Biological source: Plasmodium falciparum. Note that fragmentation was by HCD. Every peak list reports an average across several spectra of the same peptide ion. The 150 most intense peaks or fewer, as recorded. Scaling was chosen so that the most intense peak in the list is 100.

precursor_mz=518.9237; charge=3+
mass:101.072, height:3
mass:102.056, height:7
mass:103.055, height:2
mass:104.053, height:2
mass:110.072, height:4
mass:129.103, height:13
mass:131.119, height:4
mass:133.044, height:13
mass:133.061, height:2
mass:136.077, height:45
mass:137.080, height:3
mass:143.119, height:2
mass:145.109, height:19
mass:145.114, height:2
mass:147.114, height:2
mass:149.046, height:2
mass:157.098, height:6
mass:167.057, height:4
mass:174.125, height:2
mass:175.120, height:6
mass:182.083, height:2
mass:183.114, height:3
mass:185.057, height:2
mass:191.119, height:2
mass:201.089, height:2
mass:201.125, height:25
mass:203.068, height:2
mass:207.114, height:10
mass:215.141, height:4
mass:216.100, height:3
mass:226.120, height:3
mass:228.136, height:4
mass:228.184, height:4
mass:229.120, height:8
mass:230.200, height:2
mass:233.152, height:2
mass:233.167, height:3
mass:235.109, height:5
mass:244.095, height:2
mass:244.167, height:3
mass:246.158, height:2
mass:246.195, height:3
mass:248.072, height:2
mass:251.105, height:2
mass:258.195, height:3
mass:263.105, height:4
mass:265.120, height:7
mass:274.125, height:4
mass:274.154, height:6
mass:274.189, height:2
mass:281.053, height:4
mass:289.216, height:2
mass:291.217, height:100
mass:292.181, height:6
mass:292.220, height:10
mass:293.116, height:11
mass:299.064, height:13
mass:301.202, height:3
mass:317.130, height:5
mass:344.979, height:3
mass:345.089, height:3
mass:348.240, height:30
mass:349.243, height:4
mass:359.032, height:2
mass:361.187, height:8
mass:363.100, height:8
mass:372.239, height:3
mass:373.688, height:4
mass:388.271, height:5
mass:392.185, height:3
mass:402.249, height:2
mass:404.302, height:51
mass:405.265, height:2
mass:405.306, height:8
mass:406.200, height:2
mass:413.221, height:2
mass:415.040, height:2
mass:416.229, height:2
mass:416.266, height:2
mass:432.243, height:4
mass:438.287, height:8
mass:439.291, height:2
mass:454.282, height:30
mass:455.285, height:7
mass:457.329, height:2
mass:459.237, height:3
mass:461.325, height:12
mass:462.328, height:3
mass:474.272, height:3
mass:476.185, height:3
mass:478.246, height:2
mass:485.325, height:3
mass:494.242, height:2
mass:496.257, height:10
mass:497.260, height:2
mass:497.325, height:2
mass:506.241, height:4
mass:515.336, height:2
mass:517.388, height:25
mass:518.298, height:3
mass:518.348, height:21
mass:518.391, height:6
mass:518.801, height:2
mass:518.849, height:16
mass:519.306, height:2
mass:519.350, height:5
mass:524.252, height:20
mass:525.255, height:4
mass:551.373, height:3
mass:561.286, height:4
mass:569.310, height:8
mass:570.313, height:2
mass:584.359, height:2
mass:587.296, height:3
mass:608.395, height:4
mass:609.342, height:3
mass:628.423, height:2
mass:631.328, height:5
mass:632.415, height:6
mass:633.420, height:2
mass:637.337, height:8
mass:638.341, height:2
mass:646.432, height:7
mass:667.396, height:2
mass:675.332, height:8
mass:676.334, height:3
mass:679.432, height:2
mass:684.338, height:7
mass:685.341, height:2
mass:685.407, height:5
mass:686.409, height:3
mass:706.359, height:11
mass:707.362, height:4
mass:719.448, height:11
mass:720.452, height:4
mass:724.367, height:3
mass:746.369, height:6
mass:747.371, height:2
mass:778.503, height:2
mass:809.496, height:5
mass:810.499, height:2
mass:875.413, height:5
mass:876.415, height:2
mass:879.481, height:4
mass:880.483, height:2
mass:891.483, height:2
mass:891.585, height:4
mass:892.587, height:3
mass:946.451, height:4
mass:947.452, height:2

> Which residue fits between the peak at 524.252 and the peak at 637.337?
The two peaks differ by 113.085; this matches leucine or isoleucine (L/I), residue mass 113.084.

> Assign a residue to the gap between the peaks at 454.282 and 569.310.
Measured gap 115.028 versus residue mass 115.027: a match to aspartate (D).

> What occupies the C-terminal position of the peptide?
Lysine, symbol K.

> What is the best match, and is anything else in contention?
[iTRAQ4plex]-ESYLSFDDYK[iTRAQ4plex]
Estimated confidence: very strong

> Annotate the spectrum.
291.22 → y1
454.28 → y2
569.31 → y3
684.34 → y4
274.15 → b1
361.19 → b2
524.25 → b3
637.34 → b4
724.37 → b5
274.19 → y1-NH3
506.24 → b3-H2O
706.36 → b5-H2O
246.16 → a1
496.26 → a3
609.34 → a4
102.06 → imm E
136.08 → imm Y
145.11 → tag ion
137.08 → imm Y isotope
292.22 → y1 isotope
455.29 → y2 isotope
497.26 → a3 isotope
525.26 → b3 isotope
570.31 → y3 isotope
638.34 → b4 isotope
685.34 → y4 isotope
707.36 → b5-H2O isotope

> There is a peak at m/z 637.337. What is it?
The signal at m/z 637.337 corresponds to b4, namely the first 4 residues (ESYL), charge 1+.

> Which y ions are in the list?
y1, y2, y3 and y4.